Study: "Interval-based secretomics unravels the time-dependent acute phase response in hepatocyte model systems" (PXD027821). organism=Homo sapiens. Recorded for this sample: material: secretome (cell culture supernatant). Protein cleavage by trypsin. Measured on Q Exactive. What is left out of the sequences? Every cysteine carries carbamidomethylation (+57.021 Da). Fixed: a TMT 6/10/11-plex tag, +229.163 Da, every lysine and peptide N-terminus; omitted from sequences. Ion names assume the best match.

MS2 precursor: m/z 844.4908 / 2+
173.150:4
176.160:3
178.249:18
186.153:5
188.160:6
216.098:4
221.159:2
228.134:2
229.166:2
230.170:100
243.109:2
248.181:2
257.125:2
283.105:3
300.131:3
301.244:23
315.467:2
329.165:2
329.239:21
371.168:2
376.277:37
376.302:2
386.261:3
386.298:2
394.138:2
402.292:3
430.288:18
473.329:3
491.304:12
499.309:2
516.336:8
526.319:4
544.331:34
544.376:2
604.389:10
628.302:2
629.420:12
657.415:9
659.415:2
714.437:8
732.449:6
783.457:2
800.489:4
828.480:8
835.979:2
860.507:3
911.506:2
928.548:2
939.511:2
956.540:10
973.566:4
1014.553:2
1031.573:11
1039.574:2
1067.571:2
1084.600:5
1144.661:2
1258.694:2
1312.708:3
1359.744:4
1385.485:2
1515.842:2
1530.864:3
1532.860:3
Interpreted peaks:
216.10,internal-TN
228.13,internal-NI
230.17,cleaved tag
243.11,internal-NQ
257.13,internal-QQ
300.13,internal-GNQ
301.24,a(1)
329.24,b(1)
371.17,internal-NQQ
376.28,y(1)
402.29,a(2)
430.29,b(2)
491.30,y(2)
516.34,a(3)
526.32,b(3)-H2O
544.33,b(3)
604.39,y(3)
629.42,a(4)
657.42,b(4)
714.44,b(5)
732.45,y(4)
800.49,a(6)
828.48,b(6)
835.98,precursor-NH3++
860.51,y(5)
928.55,a(7)
939.51,b(7)-NH3
956.54,b(7)
1014.55,y(7)-NH3
1031.57,y(7)
1067.57,b(8)-NH3
1084.60,b(8)
1144.66,y(8)
1258.69,y(9)
1312.71,b(10)
1359.74,y(10)
Likeliest peptide: VTNIGNQQIDK, 0.99
Mods: only the fixed ones; Molecular formula: C67[13C]8H128N18[15N]2O23; Theoretical neutral mass: 1686.9670 Da; Mass error: +0.0 ppm; Intensity explained: 81%; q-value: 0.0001; Protein match: SCY1-like protein 2 (SCYL2, Q6P3W7); Taxon: Homo sapiens; Measured neutral mass: 1686.967 Da; Residues whose order the peaks leave open: none